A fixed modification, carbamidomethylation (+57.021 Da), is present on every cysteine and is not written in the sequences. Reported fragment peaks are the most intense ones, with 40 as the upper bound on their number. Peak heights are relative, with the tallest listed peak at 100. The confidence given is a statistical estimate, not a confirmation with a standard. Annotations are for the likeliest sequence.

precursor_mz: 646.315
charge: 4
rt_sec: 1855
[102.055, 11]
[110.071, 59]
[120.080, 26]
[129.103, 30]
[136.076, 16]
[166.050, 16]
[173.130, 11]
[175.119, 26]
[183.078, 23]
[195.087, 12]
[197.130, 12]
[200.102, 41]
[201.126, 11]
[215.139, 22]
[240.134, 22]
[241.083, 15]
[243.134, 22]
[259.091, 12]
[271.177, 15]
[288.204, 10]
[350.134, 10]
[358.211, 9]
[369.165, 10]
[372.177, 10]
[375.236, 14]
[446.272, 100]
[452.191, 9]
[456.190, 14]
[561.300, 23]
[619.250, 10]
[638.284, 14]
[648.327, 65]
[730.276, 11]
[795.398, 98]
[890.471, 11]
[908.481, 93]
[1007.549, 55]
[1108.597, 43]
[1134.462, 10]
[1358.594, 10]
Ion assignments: y4 = 446.272, y7 = 795.398, y8 = 908.481, y6 = 648.327, H immonium = 110.071, y9 = 1007.549, y10 = 1108.597, b2 = 200.102, F immonium = 120.080, y1 = 175.119, b2-NH3 = 183.078, y5 = 561.300, LE-CO internal = 215.139, LE internal = 243.134, Y immonium = 136.076, y2-NH3 = 271.177, EE-H2O internal = 241.083, y3 = 375.236, EE internal = 259.091, GH internal = 195.087, E immonium = 102.055, y8-H2O = 890.471, y2 = 288.204, LEE internal = 372.177, FSD internal = 350.134, y3-NH3 = 358.211
Possible identities:
#1 AQLEEEKYDSSGHTVLFSDASLR: 99%
PTMs: none
Monoisotopic mass: 2581.2296 Da
Intensity explained: 82%
Bond coverage: 11 of 22
Organism: Oryctolagus cuniculus
Order not fixed by the main ion series: A1-Q2, L3-H13

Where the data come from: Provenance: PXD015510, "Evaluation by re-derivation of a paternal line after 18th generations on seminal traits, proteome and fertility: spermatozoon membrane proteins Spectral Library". The origin of the sample is Oryctolagus cuniculus cuniculus. The peptides result from digestion with trypsin. Mass spectrometer used: TripleTOF 5600.